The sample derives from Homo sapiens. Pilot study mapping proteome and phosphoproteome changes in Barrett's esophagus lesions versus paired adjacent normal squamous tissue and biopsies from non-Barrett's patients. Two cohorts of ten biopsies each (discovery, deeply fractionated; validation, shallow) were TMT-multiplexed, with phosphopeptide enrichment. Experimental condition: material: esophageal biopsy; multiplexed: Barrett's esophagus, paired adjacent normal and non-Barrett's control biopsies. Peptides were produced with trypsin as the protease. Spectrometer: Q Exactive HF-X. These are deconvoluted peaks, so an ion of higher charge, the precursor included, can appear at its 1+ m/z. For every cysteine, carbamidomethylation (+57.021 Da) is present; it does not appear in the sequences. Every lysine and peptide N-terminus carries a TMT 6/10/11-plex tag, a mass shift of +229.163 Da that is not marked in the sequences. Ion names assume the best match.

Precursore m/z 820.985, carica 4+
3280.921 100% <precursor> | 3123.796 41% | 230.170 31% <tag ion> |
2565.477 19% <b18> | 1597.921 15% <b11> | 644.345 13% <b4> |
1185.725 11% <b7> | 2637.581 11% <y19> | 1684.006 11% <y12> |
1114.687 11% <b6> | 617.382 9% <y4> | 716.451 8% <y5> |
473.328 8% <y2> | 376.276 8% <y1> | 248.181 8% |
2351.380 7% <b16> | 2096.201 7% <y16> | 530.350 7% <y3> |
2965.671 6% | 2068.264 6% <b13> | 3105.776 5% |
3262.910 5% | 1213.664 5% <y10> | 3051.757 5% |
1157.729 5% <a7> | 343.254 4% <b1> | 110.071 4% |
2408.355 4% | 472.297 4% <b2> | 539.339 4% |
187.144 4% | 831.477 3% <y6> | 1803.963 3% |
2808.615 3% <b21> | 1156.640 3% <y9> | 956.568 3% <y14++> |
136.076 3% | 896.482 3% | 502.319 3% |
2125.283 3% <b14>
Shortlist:
  LEGDIKAPSLDIKGPEVDVSGPK | 99%
Mods: only the fixed ones
Chemical formula: C136[13C]16H254N30[15N]4O44
Calculated monoisotopic mass: 3279.9101 Da
Explained intensity: 76%
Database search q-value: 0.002
From protein: Neuroblast differentiation-associated protein AHNAK (AHNAK, Q09666)
Location: 3318-3340